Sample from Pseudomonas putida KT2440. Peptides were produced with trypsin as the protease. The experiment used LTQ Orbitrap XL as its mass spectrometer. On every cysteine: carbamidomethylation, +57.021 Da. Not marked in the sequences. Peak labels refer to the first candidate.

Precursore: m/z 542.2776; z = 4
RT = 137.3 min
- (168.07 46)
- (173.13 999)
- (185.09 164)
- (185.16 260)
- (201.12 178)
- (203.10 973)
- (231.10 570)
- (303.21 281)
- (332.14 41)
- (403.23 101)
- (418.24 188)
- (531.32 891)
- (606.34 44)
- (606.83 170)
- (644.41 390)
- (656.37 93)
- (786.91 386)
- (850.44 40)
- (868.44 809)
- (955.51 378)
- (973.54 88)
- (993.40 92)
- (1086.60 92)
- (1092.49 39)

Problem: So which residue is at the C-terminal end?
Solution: K = lysine.

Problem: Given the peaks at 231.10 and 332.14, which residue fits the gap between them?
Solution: The spacing comes out at 101.04. That corresponds to threonine (T), residue mass 101.05.

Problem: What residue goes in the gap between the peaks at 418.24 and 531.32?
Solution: The gap equals 113.08 and corresponds to leucine or isoleucine (L/I), which has a residue mass of 113.08.

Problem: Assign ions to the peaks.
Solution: internal TV-CO (173.13); a2 (203.10); y4 (531.32); y15^2+ (868.44); b2 (231.10); y5 (644.41); y14^2+ (786.91); y8-H2O (955.51); y2 (303.21); y3 (418.24); internal TV (201.12); y9 (1086.60); y8 (973.54); b3 (332.14)

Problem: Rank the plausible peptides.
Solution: {"TETVYGADDKLDDVILDRK": 0.99}

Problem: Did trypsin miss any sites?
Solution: The number of missed sites is 2: after K10 and R18.

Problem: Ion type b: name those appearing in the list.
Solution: b2 and b3.

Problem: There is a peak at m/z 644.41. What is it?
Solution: m/z 644.41 represents y5, namely the last 5 residues (ILDRK), charge 1+.

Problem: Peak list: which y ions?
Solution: y2, y3, y4, y5, y8, y9, y14 and y15.